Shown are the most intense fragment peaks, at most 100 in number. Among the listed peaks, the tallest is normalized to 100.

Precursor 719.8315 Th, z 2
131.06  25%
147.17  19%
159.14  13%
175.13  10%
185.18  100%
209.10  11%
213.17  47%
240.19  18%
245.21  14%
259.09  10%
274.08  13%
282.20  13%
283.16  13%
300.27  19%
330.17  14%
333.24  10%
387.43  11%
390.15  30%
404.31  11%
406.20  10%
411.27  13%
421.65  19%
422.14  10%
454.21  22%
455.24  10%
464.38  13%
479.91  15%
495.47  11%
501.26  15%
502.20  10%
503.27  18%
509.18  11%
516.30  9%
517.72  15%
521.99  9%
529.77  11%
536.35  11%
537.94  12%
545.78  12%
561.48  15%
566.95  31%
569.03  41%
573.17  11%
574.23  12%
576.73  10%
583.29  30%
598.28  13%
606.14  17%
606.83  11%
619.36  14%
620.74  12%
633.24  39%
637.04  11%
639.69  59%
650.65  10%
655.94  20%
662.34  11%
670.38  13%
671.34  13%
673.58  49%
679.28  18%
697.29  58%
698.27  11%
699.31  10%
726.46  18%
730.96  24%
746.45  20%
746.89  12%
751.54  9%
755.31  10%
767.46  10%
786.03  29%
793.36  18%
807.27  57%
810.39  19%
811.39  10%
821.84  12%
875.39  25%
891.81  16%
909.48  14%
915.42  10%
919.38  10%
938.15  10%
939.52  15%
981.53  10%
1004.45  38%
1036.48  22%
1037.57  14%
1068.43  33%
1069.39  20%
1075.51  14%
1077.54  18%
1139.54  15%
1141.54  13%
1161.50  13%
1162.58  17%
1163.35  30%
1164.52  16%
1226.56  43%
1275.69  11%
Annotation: 147.17 (y1 +K) | 454.21 (y3 +C[Carbamidomethyl]M[Oxidation]) | 583.29 (y4 +E) | 697.29 (y5 +N) | 810.39 (y6 +I) | 939.52 (y7 +E) | 1068.43 (y8 +E) | 1139.54 (y9 +A) | 1226.56 (y10 +S) | 670.38 (y11++ +L) | 213.17 (b2 +VL) | 300.27 (b3 +S) | 679.28 (y5-H2O) | 793.36 (y6-NH3) | 282.20 (b3-H2O) | 185.18 (a2) | 698.27 (y5 iso1) | 811.39 (y6 iso1) | 1069.39 (y8 iso1)
Possible sequences:
1. VLSAEEINEC[Carbamidomethyl]M[Oxidation]K: very high, 99%
Precursor error: +0.3 ppm
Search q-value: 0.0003
Taxon: Trichodesmium erythraeum

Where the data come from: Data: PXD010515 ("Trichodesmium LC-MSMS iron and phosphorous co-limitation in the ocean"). The material is from Trichodesmium erythraeum IMS101. The sample: strain: IMS101. Proteolytic enzyme: trypsin. Data were collected on Orbitrap Fusion. Fragment m/z values are accurate only to about 0.5.